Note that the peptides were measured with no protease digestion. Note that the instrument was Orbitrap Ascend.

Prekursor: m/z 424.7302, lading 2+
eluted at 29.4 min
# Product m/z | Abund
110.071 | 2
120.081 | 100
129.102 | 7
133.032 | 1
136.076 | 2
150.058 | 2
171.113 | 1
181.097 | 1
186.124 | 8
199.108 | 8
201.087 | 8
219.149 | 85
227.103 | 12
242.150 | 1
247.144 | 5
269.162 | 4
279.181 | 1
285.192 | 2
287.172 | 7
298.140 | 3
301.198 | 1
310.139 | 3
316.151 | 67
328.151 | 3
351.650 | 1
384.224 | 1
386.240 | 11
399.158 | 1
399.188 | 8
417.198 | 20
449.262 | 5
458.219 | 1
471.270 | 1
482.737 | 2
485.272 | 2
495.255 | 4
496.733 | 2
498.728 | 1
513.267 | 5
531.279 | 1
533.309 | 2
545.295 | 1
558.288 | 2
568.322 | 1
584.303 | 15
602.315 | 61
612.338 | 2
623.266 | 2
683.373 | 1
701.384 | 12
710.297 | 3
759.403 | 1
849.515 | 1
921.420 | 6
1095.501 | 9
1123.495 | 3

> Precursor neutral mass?
First m/z − 1.00728, then × 2: 847.446 Da.

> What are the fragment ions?
| m/z | ion |
|---|---|
| 316.151 | y3+ +PEA |
| 417.198 | y4+ +T |
| 545.295 | y5+ +K |
| 602.315 | y6+ +G |
| 701.384 | y7+ +V |
| 247.144 | b2+ +FV |
| 533.309 | b5+ +GKT |
| 759.403 | b7+ +PE |
| 201.087 | y2-H2O+ |
| 298.140 | y3-H2O+ |
| 399.188 | y4-H2O+ |
| 584.303 | y6-H2O+ |
| 683.373 | y7-H2O+ |
| 219.149 | a2+ |
| 171.113 | int(TP-CO) |
| 181.097 | int(TP-H2O) |
| 186.124 | int(GK) |
| 199.108 | int(TP) |
| 227.103 | int(PE) |
| 269.162 | int(GKT-H2O) |
| 285.192 | int(VGK) |
| 287.172 | int(GKT) |
| 310.139 | int(TPE-H2O) |
| 328.151 | int(TPE) |
| 384.224 | int(GKTP) |
| 386.240 | int(VGKT) |
| 120.081 | immonium F |

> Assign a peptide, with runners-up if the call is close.
FVGKTPEA
Est. probability: 0.99
Probable co-eluting peptide: RTMSSSDRAMM/3 at m/z 424.86, with y1+ 150.058, y5+ 623.266, y6+ 710.297, b8+ 921.420, b10+ 1123.495